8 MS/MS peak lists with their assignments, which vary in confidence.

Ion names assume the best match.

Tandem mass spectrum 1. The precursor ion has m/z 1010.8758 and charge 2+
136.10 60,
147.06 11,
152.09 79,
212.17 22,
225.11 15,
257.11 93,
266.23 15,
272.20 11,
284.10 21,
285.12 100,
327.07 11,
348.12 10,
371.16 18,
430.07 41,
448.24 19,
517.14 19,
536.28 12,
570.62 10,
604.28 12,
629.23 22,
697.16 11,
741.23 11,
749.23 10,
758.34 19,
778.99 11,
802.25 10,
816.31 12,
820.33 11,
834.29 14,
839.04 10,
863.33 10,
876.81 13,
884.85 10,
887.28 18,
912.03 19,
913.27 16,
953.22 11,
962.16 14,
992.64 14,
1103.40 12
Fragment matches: 136.10 [immonium Y] | 147.06 [y(1)] | 257.11 [a(2)] | 284.10 [y(2)] | 285.12 [b(2)] | 371.16 [y(3)] | 430.07 [b(3)-H2O] | 448.24 [b(3)] | 517.14 [b(4)-H2O] | 604.28 [b(5)-H3PO4] | 629.23 [y(5)] | 741.23 [y(6)-NH3] | 758.34 [y(6)] | 820.33 [b(7)-H3PO4] | 887.28 [y(7)] | 962.16 [precursor-H3PO4^2] | 1103.40 [y(9)]
Candidate: HFYSS[+79.9663]SESEEEEESHK
Confidence: 40%
Other possibilities: HFYSSS[+79.9663]ESEEEEESHK 30%; HFYS[+79.9663]SSESEEEEESHK 25%
Observed mass: 2019.737 Da

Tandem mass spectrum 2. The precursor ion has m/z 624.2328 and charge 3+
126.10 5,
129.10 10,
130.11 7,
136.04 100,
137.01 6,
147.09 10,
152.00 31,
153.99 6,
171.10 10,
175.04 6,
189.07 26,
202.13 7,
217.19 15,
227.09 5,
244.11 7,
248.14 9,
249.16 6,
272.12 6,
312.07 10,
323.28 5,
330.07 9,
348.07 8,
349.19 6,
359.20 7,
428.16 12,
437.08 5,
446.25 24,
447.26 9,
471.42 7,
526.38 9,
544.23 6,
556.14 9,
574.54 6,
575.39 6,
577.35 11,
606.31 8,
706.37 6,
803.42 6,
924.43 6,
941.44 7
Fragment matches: no assignments
Candidate: unassigned
Observed mass: 1869.677 Da

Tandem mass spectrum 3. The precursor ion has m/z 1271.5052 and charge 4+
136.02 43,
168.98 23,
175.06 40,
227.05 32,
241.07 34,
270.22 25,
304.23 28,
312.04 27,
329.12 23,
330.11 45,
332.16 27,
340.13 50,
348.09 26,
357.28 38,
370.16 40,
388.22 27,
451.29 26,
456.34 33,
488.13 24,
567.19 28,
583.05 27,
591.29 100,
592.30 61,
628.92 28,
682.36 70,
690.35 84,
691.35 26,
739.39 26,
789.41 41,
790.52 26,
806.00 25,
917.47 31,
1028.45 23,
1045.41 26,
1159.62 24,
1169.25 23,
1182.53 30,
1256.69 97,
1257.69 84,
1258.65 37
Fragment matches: no assignments
Candidate: no peptide assigned
Observed mass: 5081.992 Da

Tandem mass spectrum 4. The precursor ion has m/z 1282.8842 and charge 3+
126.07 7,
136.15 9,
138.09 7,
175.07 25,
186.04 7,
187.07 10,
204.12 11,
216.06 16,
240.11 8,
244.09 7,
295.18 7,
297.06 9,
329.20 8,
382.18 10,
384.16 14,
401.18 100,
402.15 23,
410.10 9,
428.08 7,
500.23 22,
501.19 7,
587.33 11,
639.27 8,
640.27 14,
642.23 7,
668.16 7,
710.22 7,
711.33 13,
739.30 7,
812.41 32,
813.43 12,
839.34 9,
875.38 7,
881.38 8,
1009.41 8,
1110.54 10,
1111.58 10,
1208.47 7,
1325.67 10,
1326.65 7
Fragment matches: no assignments
Candidate: unassigned
Observed mass: 3845.631 Da

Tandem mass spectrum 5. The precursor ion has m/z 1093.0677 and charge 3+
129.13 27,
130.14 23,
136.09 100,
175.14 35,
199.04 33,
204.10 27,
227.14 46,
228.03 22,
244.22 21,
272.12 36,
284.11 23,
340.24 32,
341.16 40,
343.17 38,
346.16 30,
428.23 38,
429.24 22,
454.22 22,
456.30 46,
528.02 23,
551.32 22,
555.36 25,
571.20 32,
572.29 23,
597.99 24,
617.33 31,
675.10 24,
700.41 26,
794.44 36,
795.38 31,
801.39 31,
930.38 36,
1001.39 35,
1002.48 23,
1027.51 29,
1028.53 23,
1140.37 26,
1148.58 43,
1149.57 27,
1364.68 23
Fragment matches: 136.09 [immonium Y] | 175.14 [y(1)] | 199.04 [b(2)-H3PO4] | 272.12 [y(2)] | 343.17 [y(3)] | 346.16 [b(6)-H2O^2] | 456.30 [y(4)] | 571.20 [y(5)] | 700.41 [y(6)] | 801.39 [y(7)] | 930.38 [y(8)] | 1001.39 [y(9)] | 1002.48 [y(9) M+1] | 1027.51 [y(17)-H3PO4^2] | 1148.58 [y(10)] | 1149.57 [y(10) M+1] | 1364.68 [y(12)]
Candidate: T[+79.9663]DSTHSSNESEYT[+79.9663]FS[+79.9663]SEFAETEDIAPR
Confidence: 25%
Other possibilities: T[+79.9663]DS[+79.9663]THSSNESEYT[+79.9663]FSSEFAETEDIAPR 10%; T[+79.9663]DSTHS[+79.9663]SNESEYT[+79.9663]FSSEFAETEDIAPR 10%; T[+79.9663]DSTHSSNES[+79.9663]EYT[+79.9663]FSSEFAETEDIAPR 5%; something unlisted 50%
Observed mass: 3276.181 Da

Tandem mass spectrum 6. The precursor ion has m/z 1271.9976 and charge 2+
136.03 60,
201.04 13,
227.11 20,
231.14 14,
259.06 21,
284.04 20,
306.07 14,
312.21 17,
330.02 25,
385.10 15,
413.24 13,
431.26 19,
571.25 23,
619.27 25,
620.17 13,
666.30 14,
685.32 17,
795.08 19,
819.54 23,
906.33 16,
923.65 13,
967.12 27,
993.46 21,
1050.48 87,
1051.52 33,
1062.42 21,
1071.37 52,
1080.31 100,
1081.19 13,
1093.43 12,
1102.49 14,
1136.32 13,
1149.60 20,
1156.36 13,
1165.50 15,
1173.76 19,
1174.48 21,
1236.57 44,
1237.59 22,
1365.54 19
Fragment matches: no assignments
Candidate: unknown
Observed mass: 2541.981 Da

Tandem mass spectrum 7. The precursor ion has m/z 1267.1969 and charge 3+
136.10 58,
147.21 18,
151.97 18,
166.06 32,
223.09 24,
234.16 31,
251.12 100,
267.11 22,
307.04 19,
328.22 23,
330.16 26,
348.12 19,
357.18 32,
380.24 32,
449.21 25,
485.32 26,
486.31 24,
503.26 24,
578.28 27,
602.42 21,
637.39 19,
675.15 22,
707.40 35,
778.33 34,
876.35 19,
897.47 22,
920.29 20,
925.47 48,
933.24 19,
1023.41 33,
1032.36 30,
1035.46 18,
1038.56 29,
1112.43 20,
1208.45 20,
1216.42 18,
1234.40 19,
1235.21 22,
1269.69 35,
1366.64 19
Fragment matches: no assignments
Candidate: none found
Observed mass: 3798.569 Da

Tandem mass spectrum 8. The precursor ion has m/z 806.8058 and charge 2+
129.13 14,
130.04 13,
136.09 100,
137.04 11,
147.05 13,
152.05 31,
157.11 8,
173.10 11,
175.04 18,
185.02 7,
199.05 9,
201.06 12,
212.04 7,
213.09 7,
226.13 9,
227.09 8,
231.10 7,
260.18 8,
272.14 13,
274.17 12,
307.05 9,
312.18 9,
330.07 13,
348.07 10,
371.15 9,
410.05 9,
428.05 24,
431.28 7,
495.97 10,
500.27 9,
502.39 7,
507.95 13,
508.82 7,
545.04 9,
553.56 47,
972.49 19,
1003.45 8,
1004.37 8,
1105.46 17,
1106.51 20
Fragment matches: no assignments
Candidate: not identified
Observed mass: 1611.597 Da

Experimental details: This one is from Mus musculus. Instrument for these spectra: Orbitrap Fusion Lumos. Low-resolution MS/MS; allow 0.5 m/z on fragment masses.